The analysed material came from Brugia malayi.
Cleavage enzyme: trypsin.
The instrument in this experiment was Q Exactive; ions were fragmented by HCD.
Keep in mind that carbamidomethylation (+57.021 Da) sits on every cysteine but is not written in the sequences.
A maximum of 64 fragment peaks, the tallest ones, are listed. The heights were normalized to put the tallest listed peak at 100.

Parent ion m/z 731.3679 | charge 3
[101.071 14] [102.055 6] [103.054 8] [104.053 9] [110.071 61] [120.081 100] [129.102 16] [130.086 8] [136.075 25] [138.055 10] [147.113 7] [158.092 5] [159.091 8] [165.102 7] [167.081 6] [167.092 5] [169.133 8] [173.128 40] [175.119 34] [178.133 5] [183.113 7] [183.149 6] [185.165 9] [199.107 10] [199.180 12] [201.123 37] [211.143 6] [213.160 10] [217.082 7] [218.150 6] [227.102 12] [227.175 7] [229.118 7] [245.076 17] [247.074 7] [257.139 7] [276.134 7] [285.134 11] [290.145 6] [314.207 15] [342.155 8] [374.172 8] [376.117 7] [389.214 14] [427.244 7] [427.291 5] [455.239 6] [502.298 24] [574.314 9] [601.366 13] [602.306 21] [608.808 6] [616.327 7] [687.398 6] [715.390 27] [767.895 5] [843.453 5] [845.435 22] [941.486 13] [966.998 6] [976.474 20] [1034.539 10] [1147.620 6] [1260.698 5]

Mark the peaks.
175.119: y(1)+ +R, 290.145: y(2)+ +D, 389.214: y(3)+ +V, 502.298: y(4)+ +L, 601.366: y(5)+ +V, 845.435: y(7)+ +DE, 976.474: y(8)+ +M, 455.239: b(4)+, 602.306: b(5)+ +F, 715.390: b(6)+ +I, 941.486: b(8)+ +PE, 608.808: b(10)++ +FQ, 158.092: y(1)-NH3+, 427.244: a(4)+, 574.314: a(5)+, 687.398: a(6)+, 183.149: int IP-CO, 185.165: int VL-CO, 199.107: int PE-CO, 201.123: int EV-CO, 211.143: int IP, 213.160: int VL, 217.082: int DE-CO, 227.102: int PE, 229.118: int EV, 245.076: int DE, 247.074: int MD, 257.139: int FH-CO, 276.134: int FQ, 285.134: int FH, 342.155: int GFH, 374.172: int PEF, 376.117: int MDE, 101.071: Q immonium, 102.055: E immonium, 104.053: M immonium, 110.071: H immonium, 120.081: F immonium

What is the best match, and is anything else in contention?
LGFHFIPEFQMDEVLVDR (0.99)